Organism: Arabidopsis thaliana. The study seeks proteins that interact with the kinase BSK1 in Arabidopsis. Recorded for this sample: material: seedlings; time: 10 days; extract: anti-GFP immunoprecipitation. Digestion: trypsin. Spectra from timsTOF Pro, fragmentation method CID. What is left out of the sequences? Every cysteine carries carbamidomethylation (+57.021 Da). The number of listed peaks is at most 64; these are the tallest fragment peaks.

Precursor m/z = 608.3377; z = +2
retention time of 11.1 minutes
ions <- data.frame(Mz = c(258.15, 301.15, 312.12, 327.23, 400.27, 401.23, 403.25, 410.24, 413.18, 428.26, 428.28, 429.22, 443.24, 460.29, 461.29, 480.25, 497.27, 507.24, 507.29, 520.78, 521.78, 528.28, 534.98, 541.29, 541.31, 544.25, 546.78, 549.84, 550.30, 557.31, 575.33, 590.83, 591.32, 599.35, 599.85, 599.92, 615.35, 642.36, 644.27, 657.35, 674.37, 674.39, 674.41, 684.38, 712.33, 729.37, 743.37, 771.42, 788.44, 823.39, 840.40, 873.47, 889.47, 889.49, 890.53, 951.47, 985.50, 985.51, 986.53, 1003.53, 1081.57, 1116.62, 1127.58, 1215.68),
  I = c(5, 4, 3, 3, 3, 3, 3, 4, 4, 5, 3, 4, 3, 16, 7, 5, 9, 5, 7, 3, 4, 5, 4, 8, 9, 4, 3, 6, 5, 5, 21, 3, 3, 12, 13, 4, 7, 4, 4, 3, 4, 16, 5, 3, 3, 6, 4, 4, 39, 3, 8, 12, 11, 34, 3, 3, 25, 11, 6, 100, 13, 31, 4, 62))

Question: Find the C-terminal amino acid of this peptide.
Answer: K (lysine).

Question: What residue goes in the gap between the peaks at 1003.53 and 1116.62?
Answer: Difference 113.09, in line with leucine or isoleucine (L/I) (residue mass 113.08).

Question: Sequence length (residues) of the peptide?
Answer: A total of 11 residues.

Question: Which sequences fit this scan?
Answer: VLNTNVDGKQK (99%)

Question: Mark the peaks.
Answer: 258.15: y2-17; 301.15: int DGK; 410.24: b4-18; 428.26: b4; 429.22: int NTNV; 443.24: int LNTN; 460.29: y4; 550.30: y10-17(2+); 557.31: y5-18; 575.33: y5; 674.39: y6; 788.44: y7; 889.49: y8; 985.51: y9-18; 1003.53: y9; 1116.62: y10; 1215.68: prec